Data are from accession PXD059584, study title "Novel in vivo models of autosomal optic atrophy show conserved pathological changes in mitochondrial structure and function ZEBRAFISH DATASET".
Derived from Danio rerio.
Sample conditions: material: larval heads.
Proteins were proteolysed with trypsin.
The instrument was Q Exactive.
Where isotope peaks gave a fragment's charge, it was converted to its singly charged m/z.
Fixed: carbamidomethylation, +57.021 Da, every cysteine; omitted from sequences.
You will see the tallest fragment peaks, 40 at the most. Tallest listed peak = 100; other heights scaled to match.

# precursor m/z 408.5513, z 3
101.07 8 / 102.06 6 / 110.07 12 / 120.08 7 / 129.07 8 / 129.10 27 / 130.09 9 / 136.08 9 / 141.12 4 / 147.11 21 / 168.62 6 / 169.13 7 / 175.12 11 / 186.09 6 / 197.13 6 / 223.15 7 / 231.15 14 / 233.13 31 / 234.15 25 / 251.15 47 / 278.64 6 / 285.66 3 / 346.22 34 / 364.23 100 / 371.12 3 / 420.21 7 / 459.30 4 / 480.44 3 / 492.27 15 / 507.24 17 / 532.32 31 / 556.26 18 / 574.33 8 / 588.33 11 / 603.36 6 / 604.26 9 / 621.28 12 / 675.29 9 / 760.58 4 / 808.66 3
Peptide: HLIPAANSGESK
Est. probability: 99%
Lower-ranked matches: none in contention
Modified residues: none
Elemental formula: C52H86N16O18
Calculated monoisotopic mass: 1222.6306 Da
Matched intensity: 69%
Bonds covered: 9 of 11
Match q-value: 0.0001
Precursor neutral mass: 1222.632 Da
Peak identities:
102.06,E immonium
110.07,H immonium
129.10,y1-H2O
130.09,y1-NH3
147.11,y1
186.09,internal-AN
223.15,a2
231.15,b4²⁺
234.15,y2
251.15,b2
346.22,b3-H2O
364.23,b3
420.21,y4
507.24,y5
532.32,b5
603.36,b6
604.26,y6-NH3
621.28,y6
675.29,y7-NH3